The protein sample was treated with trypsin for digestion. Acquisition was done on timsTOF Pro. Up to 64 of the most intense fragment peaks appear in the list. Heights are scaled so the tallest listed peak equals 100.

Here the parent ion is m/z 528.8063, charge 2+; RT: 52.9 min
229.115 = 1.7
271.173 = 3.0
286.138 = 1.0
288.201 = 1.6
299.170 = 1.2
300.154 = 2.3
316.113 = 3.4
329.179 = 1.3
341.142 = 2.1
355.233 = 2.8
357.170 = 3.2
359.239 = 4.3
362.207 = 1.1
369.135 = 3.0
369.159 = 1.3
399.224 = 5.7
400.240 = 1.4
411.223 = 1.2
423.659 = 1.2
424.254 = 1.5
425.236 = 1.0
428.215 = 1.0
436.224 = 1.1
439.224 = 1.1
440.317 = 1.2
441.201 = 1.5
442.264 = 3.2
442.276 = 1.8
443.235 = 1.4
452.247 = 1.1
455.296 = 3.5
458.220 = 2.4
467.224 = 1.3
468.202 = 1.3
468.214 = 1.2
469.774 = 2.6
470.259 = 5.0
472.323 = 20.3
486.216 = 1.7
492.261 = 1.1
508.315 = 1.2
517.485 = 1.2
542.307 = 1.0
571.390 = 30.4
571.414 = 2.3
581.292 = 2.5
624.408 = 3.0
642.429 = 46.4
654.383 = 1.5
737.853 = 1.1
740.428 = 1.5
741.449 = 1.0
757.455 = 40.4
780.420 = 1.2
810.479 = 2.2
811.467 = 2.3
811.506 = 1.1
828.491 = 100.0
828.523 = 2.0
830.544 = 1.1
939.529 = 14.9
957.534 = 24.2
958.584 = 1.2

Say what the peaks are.
y8 at 828.491, y7 at 757.455, y5 at 571.390, y9 at 957.534, y9-H2O at 939.529, internal GELV at 399.224, y9-H2O++ at 470.259, y3 at 359.239, b4 at 357.170, b6-H2O at 581.292, a5 at 458.220, b3 at 300.154, y8-H2O at 810.479, b2 at 229.115, b5 at 486.216, y7-NH3 at 740.428, a4 at 329.179

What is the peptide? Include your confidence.
VEAGELVIAR, probable, 95%

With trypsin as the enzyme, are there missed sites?
None present.

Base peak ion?
The signal at m/z 828.491 corresponds to y8, namely the last 8 residues (AGELVIAR), charge 1+.

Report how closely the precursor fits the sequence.
The calculated value is m/z 528.8060, and the resulting error is +0.5 ppm.